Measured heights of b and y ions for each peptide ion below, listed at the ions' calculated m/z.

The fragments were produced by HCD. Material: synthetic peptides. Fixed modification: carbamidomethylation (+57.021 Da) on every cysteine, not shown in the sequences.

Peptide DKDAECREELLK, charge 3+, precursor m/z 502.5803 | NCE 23
[147.11, 18%] y1
[244.13, 9%] b2
[260.20, 2%] y2
[359.16, 7%] b3
[373.28, 3%] y3
[474.25, 33%] y7^2+
[538.77, 4%] y8^2+
[559.24, 9%] b5
[567.23, 6%] b9^2+
[574.29, 23%] y9^2+
[623.77, 16%] b10^2+
[631.81, 100%] y10^2+
[680.31, 21%] b11^2+

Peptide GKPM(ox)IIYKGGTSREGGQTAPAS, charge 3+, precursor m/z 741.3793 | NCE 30
[106.05, 2%] y1
[177.09, 3%] y2
[186.12, 11%] b2
[274.14, 100%] y3
[345.18, 6%] y4
[543.30, 2%] b5
[656.38, 3%] b6
[796.42, 2%] b15^2+
[819.44, 2%] b7
[824.93, 2%] b16^2+
[888.96, 5%] b17^2+
[939.48, 8%] b18^2+
[947.54, 1%] b8
[975.00, 43%] b19^2+
[1019.01, 4%] y20^2+
[1275.59, 2%] y14

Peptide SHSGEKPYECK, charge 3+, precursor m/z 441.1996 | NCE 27
[147.11, 9%] y1
[225.10, 77%] b2
[307.14, 31%] y2
[312.13, 11%] b3
[348.65, 53%] y5^2+
[369.15, 5%] b4
[412.70, 5%] y6^2+
[436.19, 11%] y3
[498.19, 18%] b5
[505.73, 17%] y8^2+
[508.23, 7%] b9^2+
[549.25, 100%] y9^2+
[599.25, 20%] y4
[617.78, 5%] y10^2+
[626.29, 12%] b6
[696.30, 64%] y5

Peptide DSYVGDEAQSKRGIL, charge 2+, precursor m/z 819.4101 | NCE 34
[203.07, 10%] b2
[366.13, 28%] b3
[436.77, 3%] y8^2+
[458.31, 10%] y4
[465.20, 4%] b4
[501.29, 5%] y9^2+
[522.22, 2%] b5
[558.80, 3%] y10^2+
[586.40, 6%] y5
[587.31, 14%] y11^2+
[636.85, 17%] y12^2+
[637.25, 1%] b6
[673.44, 20%] y6
[718.38, 6%] y13^2+
[753.86, 2%] b14^2+
[761.90, 4%] y14^2+
[801.49, 14%] y7
[872.53, 24%] y8
[1001.57, 28%] y9
[1116.60, 16%] y10
[1173.62, 100%] y11
[1272.69, 27%] y12
[1435.75, 3%] y13

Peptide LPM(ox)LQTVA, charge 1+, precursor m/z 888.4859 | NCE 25
[211.14, 4%] b2
[358.18, 25%] b3
[418.23, 6%] y4
[471.26, 35%] b4
[531.31, 3%] y5
[599.32, 75%] b5
[678.35, 3%] y6
[700.37, 59%] b6
[775.40, 22%] y7
[799.44, 100%] b7

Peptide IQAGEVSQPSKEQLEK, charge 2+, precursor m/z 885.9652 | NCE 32
[147.11, 9%] y1
[242.15, 53%] b2
[276.16, 9%] y2
[313.19, 22%] b3
[370.21, 5%] b4
[389.24, 9%] y3
[479.76, 1%] y8^2+
[499.25, 10%] b5
[517.30, 9%] y4
[587.31, 3%] y10^2+
[598.32, 8%] b6
[636.84, 5%] y11^2+
[646.34, 11%] y5
[685.35, 5%] b7
[691.85, 2%] b13^2+
[701.36, 2%] y12^2+
[729.88, 11%] y13^2+
[748.39, 1%] b14^2+
[765.39, 27%] y14^2+
[774.44, 7%] y6
[812.91, 2%] b15^2+
[813.41, 11%] b8
[829.42, 15%] y15^2+
[861.47, 7%] y7
[958.52, 100%] y8
[1086.58, 5%] y9
[1173.61, 49%] y10
[1254.63, 5%] b12
[1272.68, 21%] y11
[1382.69, 3%] b13
[1401.72, 6%] y12
[1458.74, 19%] y13
[1495.78, 3%] b14
[1529.78, 37%] y14
[1624.82, 3%] b15

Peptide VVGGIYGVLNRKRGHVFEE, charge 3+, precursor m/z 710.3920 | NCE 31
[148.06, 2%] y1
[199.14, 14%] b2
[256.17, 1%] b3
[313.19, 2%] b4
[770.92, 7%] y13^2+
[852.45, 16%] y14^2+
[908.99, 3%] y15^2+
[937.51, 7%] y16^2+
[966.02, 100%] y17^2+
[1015.55, 14%] y18^2+